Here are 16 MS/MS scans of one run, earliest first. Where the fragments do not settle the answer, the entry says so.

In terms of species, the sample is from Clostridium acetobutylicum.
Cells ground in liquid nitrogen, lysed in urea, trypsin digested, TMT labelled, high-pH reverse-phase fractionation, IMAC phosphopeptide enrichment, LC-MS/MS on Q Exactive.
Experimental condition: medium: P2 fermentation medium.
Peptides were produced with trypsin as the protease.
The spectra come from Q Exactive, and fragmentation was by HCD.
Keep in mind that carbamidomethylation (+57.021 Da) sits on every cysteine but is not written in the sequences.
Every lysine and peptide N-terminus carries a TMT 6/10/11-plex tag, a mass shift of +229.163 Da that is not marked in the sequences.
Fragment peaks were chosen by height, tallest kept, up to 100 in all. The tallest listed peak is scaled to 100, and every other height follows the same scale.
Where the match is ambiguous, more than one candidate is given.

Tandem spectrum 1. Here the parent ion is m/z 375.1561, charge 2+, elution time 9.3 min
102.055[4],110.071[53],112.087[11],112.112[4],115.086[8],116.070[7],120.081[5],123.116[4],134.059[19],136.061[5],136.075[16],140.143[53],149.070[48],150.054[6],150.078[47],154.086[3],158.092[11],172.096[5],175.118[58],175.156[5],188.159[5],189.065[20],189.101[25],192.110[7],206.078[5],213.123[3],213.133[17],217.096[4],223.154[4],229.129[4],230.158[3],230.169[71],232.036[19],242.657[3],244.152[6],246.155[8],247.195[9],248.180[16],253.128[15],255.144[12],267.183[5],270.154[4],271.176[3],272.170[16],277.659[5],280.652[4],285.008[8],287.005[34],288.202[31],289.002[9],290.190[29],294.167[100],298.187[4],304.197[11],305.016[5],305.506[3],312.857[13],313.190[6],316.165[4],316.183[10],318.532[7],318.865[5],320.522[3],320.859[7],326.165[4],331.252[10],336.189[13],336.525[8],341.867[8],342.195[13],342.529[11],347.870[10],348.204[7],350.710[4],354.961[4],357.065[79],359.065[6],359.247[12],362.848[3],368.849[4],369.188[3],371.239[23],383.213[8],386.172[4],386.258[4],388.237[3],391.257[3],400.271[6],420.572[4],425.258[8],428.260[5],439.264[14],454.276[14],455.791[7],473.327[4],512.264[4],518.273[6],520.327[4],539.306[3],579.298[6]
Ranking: unknown

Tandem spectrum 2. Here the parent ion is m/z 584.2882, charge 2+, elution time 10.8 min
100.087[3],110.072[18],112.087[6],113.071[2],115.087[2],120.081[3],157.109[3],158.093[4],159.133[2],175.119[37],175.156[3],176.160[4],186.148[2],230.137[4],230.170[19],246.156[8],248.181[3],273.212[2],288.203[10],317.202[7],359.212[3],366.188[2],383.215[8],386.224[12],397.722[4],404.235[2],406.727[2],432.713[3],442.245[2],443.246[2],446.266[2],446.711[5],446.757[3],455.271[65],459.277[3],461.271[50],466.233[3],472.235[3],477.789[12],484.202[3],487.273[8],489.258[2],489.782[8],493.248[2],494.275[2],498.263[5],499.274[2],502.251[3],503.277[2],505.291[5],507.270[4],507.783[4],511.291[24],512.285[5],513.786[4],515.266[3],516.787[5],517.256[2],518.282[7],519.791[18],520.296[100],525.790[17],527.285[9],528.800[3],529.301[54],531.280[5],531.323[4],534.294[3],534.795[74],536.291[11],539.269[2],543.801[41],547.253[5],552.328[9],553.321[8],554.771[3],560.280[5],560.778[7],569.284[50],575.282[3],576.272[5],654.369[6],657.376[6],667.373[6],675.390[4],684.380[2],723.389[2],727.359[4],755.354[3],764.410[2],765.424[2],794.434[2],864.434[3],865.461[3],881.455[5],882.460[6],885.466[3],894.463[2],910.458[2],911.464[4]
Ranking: no confident match

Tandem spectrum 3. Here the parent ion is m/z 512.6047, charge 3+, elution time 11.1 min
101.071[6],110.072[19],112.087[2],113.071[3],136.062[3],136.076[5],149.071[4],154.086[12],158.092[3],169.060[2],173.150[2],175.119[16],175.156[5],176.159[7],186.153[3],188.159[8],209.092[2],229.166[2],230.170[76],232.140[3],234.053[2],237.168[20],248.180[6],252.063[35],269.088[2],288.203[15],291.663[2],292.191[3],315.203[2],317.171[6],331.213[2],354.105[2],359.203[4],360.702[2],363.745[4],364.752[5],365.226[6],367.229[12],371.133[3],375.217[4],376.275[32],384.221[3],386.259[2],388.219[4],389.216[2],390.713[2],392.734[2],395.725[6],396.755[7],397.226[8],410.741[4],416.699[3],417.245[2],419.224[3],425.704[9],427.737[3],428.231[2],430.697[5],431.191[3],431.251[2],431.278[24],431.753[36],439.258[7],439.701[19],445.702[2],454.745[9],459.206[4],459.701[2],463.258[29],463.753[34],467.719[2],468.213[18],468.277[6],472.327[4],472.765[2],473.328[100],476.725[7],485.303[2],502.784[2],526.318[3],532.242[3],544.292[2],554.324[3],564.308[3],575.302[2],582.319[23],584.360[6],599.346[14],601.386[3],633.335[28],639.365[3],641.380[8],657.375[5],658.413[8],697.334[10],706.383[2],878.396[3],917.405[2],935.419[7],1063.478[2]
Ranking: no peptide assigned

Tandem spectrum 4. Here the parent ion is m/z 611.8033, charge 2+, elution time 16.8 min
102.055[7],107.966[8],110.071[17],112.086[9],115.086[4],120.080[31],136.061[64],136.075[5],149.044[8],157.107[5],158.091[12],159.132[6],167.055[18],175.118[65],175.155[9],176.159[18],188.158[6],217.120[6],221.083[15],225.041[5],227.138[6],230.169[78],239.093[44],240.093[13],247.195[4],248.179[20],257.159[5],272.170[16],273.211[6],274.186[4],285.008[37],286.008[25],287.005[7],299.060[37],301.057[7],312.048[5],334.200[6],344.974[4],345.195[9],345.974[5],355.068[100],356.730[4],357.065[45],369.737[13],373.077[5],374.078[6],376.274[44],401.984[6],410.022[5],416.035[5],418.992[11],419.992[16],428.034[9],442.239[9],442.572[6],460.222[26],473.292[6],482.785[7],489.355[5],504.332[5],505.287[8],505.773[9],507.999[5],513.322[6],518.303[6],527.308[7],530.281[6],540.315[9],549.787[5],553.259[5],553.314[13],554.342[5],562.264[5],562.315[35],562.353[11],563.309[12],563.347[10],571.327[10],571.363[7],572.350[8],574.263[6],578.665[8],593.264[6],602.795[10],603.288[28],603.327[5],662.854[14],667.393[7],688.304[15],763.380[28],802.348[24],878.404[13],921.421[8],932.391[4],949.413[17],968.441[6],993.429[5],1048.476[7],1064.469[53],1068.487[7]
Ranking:
1. DDNNNFVR, probability 95%
What each peak is: y_1 175.12; y_2 274.19; y_6 763.38; y_7 878.40; b_1 345.20; b_2 460.22; b_3 574.26; b_4 688.30; b_5 802.35; b_6 949.41; b_7 1048.48; y_1-H2O 157.11; y_1-NH3 158.09; y_2-NH3 257.16; b_6-NH3 932.39; a_6 921.42; p-H2O++ 602.80; p-NH3++ 603.29; imm(R-NH3) 112.09; imm(F) 120.08; cleaved tag 230.17

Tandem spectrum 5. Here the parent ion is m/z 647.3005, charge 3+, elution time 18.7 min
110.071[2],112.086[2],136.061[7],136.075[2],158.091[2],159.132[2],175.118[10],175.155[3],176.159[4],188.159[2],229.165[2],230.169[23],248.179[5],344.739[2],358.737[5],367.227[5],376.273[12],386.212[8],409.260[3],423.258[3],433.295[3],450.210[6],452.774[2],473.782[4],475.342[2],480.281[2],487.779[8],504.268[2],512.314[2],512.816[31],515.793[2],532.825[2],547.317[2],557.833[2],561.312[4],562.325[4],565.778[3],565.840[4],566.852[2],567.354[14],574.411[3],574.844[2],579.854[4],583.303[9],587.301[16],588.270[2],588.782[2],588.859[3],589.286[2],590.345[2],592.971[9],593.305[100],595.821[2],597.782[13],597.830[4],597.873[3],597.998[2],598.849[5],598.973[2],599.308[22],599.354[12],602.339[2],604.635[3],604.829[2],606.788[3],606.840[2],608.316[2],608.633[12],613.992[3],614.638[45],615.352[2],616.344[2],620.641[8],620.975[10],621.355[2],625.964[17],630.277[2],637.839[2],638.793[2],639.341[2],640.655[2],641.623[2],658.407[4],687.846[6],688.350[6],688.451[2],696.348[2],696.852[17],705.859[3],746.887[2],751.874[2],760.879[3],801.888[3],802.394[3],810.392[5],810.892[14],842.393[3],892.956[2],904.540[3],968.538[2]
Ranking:
1. KEEEFSS(+79.97)DQM(+15.99)R, probability 55%
2. KEEEFS(+79.97)SDQM(+15.99)R, probability 40%
What each peak is (first sequence): y_1 175.12; y_3 450.21; b_2++ 358.74; b_3++ 423.26; b_4++ 487.78; b_5++ 561.31; b_6++ 604.83; y_1-NH3 158.09; y_3-CH4SO 386.21; b_6-H2O++ 595.82; b_7-H3PO4++ 639.34; b_8-H3PO4++ 696.85; b_9-H3PO4++ 760.88; p-H3PO4+++ 614.64; p-CH4SO+++ 625.96; p-NH3+++ 641.62; imm(R-NH3) 112.09; cleaved tag 230.17

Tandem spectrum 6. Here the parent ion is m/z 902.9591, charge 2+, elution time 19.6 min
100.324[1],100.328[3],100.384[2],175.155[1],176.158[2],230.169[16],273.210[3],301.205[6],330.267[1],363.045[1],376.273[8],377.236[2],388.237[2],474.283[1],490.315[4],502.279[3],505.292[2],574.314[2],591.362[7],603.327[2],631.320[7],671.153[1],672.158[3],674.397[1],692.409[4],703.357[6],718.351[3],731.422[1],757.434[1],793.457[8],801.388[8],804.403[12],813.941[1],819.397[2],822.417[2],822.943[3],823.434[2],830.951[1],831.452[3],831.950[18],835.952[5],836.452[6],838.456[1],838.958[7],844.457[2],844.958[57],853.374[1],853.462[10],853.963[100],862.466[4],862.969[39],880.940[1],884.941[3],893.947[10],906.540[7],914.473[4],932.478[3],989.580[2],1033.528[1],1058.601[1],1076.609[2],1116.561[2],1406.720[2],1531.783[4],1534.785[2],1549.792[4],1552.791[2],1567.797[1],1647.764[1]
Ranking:
1. ASNEST(+79.97)ITTTNK, probability 85%
2. ASNESTITT(+79.97)TNK, probability 10%
3. ASNESTIT(+79.97)TTNK, probability 5%
What each peak is (first sequence): y_1 376.27; y_2 490.32; y_3 591.36; y_4 692.41; y_5 793.46; y_6 906.54; b_1 301.21; b_2 388.24; b_3 502.28; b_4 631.32; b_5 718.35; y_4-H2O 674.40; y_7-H3PO4 989.58; y_8-H3PO4 1076.61; y_9-H3PO4++ 603.33; y_11-H3PO4 1406.72; b_6-H3PO4 801.39; b_7-H3PO4 914.47; b_9-H3PO4 1116.56; a_1 273.21; a_3 474.28; p-H3PO4++ 853.96; p-H2O++ 893.95; cleaved tag 230.17

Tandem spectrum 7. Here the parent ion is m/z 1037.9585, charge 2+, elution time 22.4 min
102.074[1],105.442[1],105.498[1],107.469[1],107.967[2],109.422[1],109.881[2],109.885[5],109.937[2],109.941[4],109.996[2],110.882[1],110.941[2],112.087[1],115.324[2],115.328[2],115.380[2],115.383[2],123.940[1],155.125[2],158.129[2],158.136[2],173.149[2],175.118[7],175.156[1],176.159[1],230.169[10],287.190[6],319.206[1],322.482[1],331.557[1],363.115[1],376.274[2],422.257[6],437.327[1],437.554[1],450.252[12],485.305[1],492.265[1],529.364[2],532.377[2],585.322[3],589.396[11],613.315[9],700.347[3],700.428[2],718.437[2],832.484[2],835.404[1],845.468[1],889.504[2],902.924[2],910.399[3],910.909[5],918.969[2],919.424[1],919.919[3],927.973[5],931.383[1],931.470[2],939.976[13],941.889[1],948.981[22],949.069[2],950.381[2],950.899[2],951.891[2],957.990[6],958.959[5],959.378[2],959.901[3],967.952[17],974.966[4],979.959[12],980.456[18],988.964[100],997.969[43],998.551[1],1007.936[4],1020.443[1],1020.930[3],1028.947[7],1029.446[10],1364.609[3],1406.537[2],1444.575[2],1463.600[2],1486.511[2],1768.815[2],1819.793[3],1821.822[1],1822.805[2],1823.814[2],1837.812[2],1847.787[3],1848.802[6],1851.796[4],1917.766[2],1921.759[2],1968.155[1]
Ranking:
1. GYYSY(+79.97)Y(+79.97)GNEGKR, probability 85%
2. GYYS(+79.97)Y(+79.97)YGNEGKR, probability 5%
3. GYYS(+79.97)YY(+79.97)GNEGKR, probability 5%
What each peak is (first sequence): y_1 175.12; y_2 532.38; y_3 589.40; y_4 718.44; y_5 832.48; y_6 889.50; b_1 287.19; b_2 450.25; b_3 613.32; b_4 700.35; b_9 1486.51; b_11++ 950.90; y_4-H2O 700.43; y_9-H2O 1444.58; b_11-H2O++ 941.89; a_2 422.26; a_3 585.32; p-H3PO4++ 988.96; p-H2O++ 1028.95; p-NH3++ 1029.45; imm(R-NH3) 112.09; cleaved tag 230.17

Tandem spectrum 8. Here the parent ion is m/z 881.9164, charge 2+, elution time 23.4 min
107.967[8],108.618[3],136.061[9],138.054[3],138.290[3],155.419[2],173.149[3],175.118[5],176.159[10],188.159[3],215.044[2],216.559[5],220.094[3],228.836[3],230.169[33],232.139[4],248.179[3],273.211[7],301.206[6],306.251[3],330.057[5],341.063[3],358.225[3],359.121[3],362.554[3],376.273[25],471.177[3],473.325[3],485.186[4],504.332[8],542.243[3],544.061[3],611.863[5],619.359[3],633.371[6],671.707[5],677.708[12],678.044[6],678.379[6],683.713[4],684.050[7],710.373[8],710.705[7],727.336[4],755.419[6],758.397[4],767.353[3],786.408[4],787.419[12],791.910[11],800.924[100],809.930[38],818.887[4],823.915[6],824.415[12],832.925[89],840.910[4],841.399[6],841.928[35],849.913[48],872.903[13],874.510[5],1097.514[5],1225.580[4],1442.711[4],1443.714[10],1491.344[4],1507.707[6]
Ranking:
1. AGM(+15.99)GCS(+79.97)QLEQK, probability 40%
What each peak is: y_1 376.27; y_2 504.33; y_3 633.37; y_5 874.51; b_1 301.21; b_2 358.23; a_1 273.21; p-H3PO4++ 832.93; p-CH4SO++ 849.91; p-H2O++ 872.90; cleaved tag 230.17

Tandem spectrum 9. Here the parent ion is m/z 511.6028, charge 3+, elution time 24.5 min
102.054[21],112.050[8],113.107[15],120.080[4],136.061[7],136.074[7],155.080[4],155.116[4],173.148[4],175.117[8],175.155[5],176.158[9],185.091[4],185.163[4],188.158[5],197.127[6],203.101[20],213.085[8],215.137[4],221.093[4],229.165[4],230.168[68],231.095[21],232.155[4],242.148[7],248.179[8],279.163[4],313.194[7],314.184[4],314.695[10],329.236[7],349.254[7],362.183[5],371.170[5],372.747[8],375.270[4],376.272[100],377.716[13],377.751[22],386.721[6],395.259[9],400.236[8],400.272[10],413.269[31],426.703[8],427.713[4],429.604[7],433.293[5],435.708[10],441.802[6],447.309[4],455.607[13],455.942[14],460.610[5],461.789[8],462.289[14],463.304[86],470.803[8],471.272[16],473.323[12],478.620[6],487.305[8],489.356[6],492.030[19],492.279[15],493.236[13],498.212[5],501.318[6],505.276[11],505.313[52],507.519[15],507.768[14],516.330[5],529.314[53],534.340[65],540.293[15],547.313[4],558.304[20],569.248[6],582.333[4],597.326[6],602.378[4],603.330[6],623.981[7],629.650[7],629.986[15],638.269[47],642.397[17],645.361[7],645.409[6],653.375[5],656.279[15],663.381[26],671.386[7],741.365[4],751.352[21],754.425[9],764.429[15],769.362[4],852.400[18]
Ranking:
1. TS(+79.97)ASITEASK, probability 55%
2. T(+79.97)SASITEASK, probability 45%
What each peak is (first sequence): y_1 376.27; y_2 463.30; y_2++ 232.16; y_3 534.34; y_4 663.38; y_5 764.43; b_2 498.21; b_3 569.25; b_4 656.28; b_5 769.36; y_3-H2O 516.33; b_2-H3PO4 400.24; b_3-H3PO4 471.27; b_4-H3PO4 558.30; b_4-H2O 638.27; b_5-H3PO4 671.39; b_5-H2O 751.35; b_6-H2O 852.40; a_5 741.37; imm(E) 102.05; cleaved tag 230.17

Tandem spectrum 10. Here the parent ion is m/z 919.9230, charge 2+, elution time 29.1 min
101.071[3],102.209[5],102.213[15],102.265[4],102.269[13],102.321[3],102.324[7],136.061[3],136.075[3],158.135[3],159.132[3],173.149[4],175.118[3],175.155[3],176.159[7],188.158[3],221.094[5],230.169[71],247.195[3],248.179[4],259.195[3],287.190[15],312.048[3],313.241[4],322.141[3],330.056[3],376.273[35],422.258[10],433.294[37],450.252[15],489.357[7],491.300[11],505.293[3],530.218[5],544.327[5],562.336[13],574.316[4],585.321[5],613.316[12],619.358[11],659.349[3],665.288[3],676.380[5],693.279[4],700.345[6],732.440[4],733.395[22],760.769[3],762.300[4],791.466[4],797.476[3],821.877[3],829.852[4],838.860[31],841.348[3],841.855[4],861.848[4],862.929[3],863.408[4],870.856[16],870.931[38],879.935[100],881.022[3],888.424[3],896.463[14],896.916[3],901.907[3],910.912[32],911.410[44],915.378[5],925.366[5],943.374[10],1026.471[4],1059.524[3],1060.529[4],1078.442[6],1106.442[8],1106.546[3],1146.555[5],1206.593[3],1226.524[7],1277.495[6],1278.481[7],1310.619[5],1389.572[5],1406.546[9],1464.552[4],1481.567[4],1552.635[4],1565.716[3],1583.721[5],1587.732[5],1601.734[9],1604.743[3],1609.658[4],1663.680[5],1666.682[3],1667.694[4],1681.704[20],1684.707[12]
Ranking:
1. GYY(+79.97)SYYGNEGK, probability 75%
2. GYYSY(+79.97)YGNEGK, probability 20%
What each peak is (first sequence): y_1 376.27; y_2 433.29; y_3 562.34; y_4 676.38; y_5 733.40; y_6 896.46; y_7 1059.52; y_8 1146.56; y_9 1389.57; y_10 1552.64; b_1 287.19; b_2 450.25; b_3 693.28; b_5 943.37; b_6 1106.44; b_8 1277.50; b_9 1406.55; y_3-H2O 544.33; y_4-NH3 659.35; b_4-H2O 762.30; b_5-H2O 925.37; a_1 259.20; a_2 422.26; a_3 665.29; a_5 915.38; a_6 1078.44; p-H3PO4++ 870.93; p-H2O++ 910.91; p-NH3++ 911.41; imm(Y) 136.08; cleaved tag 230.17; y_7 13C 1060.53

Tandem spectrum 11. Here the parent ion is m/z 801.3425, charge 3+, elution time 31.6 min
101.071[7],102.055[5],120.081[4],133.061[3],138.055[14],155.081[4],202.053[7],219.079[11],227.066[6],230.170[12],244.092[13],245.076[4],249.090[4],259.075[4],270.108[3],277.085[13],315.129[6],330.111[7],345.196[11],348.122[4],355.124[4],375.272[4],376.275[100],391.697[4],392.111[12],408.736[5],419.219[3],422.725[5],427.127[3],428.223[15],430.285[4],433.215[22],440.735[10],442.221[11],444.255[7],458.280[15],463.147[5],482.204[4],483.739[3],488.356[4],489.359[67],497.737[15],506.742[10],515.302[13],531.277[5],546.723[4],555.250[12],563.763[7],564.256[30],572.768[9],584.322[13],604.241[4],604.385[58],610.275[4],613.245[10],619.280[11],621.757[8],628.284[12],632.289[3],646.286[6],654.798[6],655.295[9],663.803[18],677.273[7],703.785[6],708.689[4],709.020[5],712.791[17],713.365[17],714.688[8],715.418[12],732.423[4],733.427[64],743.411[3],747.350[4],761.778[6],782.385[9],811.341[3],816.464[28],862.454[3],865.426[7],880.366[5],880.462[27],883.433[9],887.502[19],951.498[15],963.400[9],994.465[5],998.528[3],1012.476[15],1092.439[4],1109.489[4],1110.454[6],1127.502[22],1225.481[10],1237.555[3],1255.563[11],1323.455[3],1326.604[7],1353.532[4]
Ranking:
1. DIGS(+79.97)ES(+79.97)TEDQAM(+15.99)EDIK, probability 65%
2. DIGS(+79.97)EST(+79.97)EDQAM(+15.99)EDIK, probability 30%
What each peak is (first sequence): y_1 376.28; y_2 489.36; y_3 604.39; y_4 733.43; y_5 880.46; y_5++ 440.74; y_6 951.50; b_1 345.20; b_2 458.28; b_3 515.30; b_5 811.34; b_9 1323.46; y_4-H2O 715.42; y_5-CH4SO 816.46; y_5-H2O 862.45; y_5-CH4SO++ 408.74; y_6-CH4SO 887.50; y_7-H2O++ 531.28; y_11-H3PO4++ 747.35; b_4-H3PO4 584.32; b_5-H3PO4 713.37; b_6-H3PO4 880.37; b_8-H3PO4 1110.45; b_9-H3PO4 1225.48; b_10-H3PO4 1353.53; a_2 430.29; AM(+15.99) internal 219.08; ED-H2O internal 227.07; DQ internal 244.09; ED internal 245.08; M(+15.99)E-CO internal 249.09; M(+15.99)E-H2O internal 259.08; M(+15.99)E internal 277.09; DQA internal 315.13; AM(+15.99)E-H2O internal 330.11; AM(+15.99)E internal 348.12; M(+15.99)ED internal 392.11; AM(+15.99)ED internal 463.15; imm(Q) 101.07; imm(E) 102.06; cleaved tag 230.17

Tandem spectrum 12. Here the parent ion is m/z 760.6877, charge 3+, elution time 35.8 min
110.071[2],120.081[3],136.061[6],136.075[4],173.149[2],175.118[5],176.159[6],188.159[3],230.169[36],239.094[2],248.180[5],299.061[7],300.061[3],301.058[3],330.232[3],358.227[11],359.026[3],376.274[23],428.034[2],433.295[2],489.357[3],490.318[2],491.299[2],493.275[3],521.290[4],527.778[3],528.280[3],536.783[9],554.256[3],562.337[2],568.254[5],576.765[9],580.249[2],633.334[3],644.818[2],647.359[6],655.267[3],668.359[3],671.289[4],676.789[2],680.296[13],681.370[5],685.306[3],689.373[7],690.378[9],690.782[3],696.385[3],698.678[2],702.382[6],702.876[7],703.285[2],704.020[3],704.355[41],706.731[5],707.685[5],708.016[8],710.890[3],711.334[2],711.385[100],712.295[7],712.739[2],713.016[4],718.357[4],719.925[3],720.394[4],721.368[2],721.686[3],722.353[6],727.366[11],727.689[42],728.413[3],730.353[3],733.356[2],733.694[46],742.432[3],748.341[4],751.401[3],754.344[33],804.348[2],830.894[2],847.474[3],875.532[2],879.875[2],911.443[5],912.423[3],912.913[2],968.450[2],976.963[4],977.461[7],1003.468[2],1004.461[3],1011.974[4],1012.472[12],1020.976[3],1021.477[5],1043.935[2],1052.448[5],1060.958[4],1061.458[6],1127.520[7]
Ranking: unassigned

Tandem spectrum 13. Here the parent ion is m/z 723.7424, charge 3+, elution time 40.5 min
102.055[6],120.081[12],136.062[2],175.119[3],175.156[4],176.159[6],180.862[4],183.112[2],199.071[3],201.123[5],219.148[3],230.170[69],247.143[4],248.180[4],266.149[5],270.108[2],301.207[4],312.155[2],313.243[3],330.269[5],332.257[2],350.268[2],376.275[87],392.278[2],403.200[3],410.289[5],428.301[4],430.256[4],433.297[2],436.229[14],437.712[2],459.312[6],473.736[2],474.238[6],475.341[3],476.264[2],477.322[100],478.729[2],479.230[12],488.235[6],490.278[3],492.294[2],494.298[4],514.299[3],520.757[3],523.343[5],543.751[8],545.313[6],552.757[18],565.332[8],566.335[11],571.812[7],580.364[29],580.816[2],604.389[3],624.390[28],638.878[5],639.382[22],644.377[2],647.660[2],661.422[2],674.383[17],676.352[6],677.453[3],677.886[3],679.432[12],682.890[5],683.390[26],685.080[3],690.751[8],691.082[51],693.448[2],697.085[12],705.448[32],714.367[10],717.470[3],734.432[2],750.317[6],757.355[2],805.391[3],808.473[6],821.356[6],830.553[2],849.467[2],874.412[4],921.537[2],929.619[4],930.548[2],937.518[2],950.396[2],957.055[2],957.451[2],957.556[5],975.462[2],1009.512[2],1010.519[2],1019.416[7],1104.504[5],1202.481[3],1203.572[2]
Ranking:
1. AEGNKS(+79.97)DVLIEVK, probability 95%
What each peak is: y_1 376.28; y_2 475.34; y_3 604.39; y_4 717.47; y_5 830.55; y_6 929.62; b_1 301.21; b_2 430.26; b_6-H3PO4++ 514.30; b_7-H3PO4++ 571.81; b_9-H3PO4++ 677.89; b_10-H3PO4++ 734.43; p-H3PO4+++ 691.08; imm(E) 102.06; cleaved tag 230.17

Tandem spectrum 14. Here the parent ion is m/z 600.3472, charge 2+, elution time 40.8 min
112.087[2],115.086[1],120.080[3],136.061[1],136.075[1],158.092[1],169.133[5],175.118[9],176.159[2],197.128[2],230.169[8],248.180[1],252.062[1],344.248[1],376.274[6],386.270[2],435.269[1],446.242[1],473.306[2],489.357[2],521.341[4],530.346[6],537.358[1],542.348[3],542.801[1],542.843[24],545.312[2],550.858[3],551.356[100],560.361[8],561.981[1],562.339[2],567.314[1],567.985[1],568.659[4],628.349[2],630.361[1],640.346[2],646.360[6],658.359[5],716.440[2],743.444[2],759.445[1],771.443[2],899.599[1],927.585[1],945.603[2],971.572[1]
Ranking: unknown

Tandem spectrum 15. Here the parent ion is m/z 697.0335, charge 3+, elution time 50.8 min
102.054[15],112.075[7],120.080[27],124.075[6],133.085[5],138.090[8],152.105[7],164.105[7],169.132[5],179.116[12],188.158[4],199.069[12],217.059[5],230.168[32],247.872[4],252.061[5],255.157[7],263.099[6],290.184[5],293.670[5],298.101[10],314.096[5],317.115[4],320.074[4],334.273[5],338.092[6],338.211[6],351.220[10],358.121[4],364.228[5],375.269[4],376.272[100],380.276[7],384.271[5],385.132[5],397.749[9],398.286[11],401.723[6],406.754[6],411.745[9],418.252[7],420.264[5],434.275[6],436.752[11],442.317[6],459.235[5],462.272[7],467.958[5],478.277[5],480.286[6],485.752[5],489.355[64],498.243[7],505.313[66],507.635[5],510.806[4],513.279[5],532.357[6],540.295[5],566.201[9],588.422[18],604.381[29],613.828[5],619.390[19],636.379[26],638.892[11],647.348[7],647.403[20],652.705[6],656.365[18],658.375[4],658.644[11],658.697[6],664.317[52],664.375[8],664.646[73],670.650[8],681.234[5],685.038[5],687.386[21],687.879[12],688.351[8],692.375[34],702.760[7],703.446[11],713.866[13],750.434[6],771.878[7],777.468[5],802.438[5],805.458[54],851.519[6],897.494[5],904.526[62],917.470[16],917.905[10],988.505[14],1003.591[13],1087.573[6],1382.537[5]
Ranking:
1. IFSDIVVADS(+79.97)EVEK, probability 99%
What each peak is: y_1 376.27; y_2 505.31; y_3 604.38; b_4 692.38; b_5 805.46; b_6 904.53; b_7 1003.59; y_5-H3PO4 802.44; y_5-H3PO4++ 401.72; y_6-H3PO4 917.47; y_6-H3PO4++ 459.24; y_7-H3PO4 988.51; y_8-H3PO4 1087.57; a_5 777.47; p-H3PO4+++ 664.38; imm(E) 102.05; imm(F) 120.08; cleaved tag 230.17

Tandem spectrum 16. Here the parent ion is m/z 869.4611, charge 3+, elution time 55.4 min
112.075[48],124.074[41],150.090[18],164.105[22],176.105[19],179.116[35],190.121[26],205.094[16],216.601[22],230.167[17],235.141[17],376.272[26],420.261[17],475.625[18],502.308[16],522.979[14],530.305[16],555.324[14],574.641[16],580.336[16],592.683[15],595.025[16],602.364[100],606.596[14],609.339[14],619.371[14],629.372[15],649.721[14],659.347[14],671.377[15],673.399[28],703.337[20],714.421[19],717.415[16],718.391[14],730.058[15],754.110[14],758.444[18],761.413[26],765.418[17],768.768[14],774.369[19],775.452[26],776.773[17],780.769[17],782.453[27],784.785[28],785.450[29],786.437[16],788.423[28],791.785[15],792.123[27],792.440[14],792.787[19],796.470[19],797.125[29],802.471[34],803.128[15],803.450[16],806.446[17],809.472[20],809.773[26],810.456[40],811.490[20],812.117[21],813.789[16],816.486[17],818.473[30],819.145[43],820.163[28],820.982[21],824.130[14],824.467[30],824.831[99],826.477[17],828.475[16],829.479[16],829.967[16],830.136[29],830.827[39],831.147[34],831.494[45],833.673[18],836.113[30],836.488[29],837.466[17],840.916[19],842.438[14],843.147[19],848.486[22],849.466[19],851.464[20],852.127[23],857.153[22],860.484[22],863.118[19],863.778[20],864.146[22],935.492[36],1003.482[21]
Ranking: unknown